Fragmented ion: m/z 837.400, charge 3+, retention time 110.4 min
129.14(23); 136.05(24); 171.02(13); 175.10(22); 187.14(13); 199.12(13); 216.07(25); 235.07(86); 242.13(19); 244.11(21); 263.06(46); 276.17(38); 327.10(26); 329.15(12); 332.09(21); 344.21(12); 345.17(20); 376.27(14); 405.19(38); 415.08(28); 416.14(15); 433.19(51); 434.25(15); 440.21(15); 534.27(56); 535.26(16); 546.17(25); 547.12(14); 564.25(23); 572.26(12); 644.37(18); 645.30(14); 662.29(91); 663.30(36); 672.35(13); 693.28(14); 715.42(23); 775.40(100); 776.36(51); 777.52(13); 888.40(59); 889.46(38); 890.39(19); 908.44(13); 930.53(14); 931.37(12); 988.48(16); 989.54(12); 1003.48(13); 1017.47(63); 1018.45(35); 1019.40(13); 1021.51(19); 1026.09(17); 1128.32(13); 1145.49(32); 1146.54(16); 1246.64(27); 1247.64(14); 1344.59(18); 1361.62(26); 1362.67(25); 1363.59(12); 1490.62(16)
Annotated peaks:
y1 +R	175.10
y2 +T	276.17
y3 +E	405.19
y4 +E	534.27
y5 +Q	662.29
y6 +L	775.40
y7 +L	888.40
y8 +E	1017.47
y9 +Q	1145.49
y10 +T	1246.64
y11 +D	1361.62
b2 +DF	263.06
b5 +STI	564.25
b6 +E	693.28
b8 +SQ	908.44
b9 +L	1021.51
y5-H2O	644.37
y11-NH3	1344.59
y11-H2O++	672.35
b3-H2O	332.09
b4-H2O	433.19
b5-H2O	546.17
b9-H2O	1003.48
a2	235.07
b4-H2O M+1	434.25
y4 M+1	535.26
y5 M+1	663.30
y6 M+1	776.36
y7 M+1	889.46
y8 M+1	1018.45
y9 M+1	1146.54
y10 M+1	1247.64
y11 M+1	1362.67
Proposed peptide: DFSTIESQLQDTQELLQEETR
Confidence: firm, 99%
Chemical formula: C105H168N28O43
Monoisotopic mass: 2509.1820 Da
Share of listed intensity explained: 69%
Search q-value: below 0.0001
Species: Xenopus laevis
Order not fixed by the main ion series: D1-F2, S3-I5, S7-Q8

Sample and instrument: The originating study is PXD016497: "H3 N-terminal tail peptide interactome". The sample was taken from Xenopus laevis. The proteins had been digested by trypsin. MS/MS on Orbitrap Fusion, fragmentation by HCD. Fragment masses are of low resolution, good to about 0.5 m/z.